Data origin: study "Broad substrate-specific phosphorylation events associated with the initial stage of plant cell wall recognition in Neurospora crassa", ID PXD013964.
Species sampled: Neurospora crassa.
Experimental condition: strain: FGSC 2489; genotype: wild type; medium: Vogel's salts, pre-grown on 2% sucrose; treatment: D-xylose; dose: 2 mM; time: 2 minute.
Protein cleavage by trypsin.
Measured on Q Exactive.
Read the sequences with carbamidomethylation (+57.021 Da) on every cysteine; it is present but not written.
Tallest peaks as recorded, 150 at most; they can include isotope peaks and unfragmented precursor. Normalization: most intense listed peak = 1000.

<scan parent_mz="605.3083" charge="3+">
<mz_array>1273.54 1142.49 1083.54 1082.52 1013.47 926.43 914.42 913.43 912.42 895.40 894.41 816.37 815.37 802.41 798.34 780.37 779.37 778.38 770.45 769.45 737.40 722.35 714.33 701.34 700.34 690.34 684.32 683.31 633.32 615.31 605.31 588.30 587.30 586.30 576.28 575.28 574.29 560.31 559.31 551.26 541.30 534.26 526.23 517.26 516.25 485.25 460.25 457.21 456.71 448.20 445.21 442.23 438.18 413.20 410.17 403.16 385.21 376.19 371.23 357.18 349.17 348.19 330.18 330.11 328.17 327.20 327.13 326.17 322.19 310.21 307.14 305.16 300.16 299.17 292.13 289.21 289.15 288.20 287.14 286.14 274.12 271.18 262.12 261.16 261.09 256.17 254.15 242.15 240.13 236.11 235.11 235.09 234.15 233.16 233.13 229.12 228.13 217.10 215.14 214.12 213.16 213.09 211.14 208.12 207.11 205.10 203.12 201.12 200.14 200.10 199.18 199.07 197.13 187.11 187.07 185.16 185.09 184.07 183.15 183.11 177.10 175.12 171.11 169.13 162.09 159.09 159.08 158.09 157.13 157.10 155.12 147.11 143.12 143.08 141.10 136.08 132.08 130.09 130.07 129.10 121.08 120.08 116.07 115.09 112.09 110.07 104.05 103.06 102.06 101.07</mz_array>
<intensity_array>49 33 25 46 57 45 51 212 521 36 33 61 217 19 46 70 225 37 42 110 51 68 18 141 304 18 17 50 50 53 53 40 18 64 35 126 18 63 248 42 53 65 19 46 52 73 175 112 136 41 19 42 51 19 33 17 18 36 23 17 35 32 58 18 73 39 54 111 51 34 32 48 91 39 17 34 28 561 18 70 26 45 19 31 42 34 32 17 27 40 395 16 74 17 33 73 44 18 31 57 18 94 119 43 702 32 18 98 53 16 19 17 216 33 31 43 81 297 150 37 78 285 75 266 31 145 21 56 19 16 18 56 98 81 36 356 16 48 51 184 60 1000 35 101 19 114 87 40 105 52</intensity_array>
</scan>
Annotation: y1+ 175.12, y2+ 322.19, y3+ 485.25, y4+ 586.30, y5+ 700.34, y6+ 815.37, y7+ 912.42, y7++ 456.71, y9+ 1082.52, b2+ 235.11, b3+ 348.19, b5+ 534.26, b6+ 633.32, y1-NH3+ 158.09, y2-NH3+ 305.16, y5-NH3+ 683.31, y6-NH3+ 798.34, y7-H2O+ 894.41, y7-NH3+ 895.40, y7-NH3++ 448.20, b2-H2O+ 217.10, b3-H2O+ 330.18, b4-H2O+ 445.21, b5-H2O+ 516.25, b6-H2O+ 615.31, a2+ 207.11, p+++ 605.31, int(VG-CO) 129.10, int(AV-CO) 143.12, int(VG) 157.10, int(AV) 171.11, int(IP-CO) 183.15, int(PD-CO) 185.09, int(DA) 187.07, int(LD-CO) 201.12, int(IP) 211.14, int(PD) 213.09, int(LD) 229.12, int(FL-CO) 233.16, int(VVG) 256.17, int(FL) 261.16, int(DAV) 286.14, int(LDA) 300.16, int(IPD) 326.17, int(PDN) 327.13, int(AVVG) 327.20, int(FLD) 376.19, Imm-R-NH3 112.09, Imm-F 120.08, Imm-Y 136.08, Imm-F isotope 121.08, a2+ isotope 208.12, b2+ isotope 236.11, int(DAV) isotope 287.14, y7++ isotope 457.21, y4+ isotope 587.30, y5-NH3+ isotope 684.32, y5+ isotope 701.34, y6+ isotope 816.37, y7+ isotope 913.43, y7+ 2nd isotope 914.42
Peptide call: SFLDAVVGIPDNTYFR
Conf.: almost certain, 99%
Modified residues: none; Chemical formula: C84H124N20O25; Bonds covered: 12 of 15; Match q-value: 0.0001; From protein: Pro-apoptotic serine protease nma111 (nma111, Q7S9D2); Protein's organism: Neurospora crassa; Order not fixed by the main ion series: S1-F2, D4-A5, G8-I9